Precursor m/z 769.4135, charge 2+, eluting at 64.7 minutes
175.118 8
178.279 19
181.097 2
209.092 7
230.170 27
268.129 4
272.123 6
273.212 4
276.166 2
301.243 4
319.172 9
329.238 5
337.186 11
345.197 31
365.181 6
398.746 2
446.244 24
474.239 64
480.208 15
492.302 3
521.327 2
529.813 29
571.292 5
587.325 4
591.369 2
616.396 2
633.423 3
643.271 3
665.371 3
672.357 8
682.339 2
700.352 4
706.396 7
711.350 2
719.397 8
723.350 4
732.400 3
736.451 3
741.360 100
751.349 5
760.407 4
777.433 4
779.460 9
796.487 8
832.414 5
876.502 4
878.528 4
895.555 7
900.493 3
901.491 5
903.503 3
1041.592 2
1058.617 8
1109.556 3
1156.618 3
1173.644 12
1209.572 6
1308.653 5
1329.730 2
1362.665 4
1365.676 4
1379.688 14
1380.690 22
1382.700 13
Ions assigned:
* 175.118 = y1
* 230.170 = cleaved tag
* 301.243 = a1
* 319.172 = y3
* 329.238 = b1
* 492.302 = b2
* 591.369 = b3
* 706.396 = b4
* 777.433 = b5
* 832.414 = y7
* 876.502 = b6
* 1209.572 = y10
Top hit: (+229.16)-VYVDAVK(+100.02)DSGR
How sure: 0.40
Alternative assignments: other (prob. 0.60)

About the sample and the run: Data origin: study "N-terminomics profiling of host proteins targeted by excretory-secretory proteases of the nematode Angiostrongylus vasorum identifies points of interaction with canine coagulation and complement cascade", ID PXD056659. Species listed for the study: Canis lupus familiaris and Angiostrongylus vasorum. The sample: material: serum; health: healthy; tmt channels: Angiostrongylus vasorum ESP-treated and PBS control, 5 dogs each; extract: post-polymer N-terminal peptides (TAILS). Digestion: trypsin. Instrument: Orbitrap Fusion Lumos, HCD.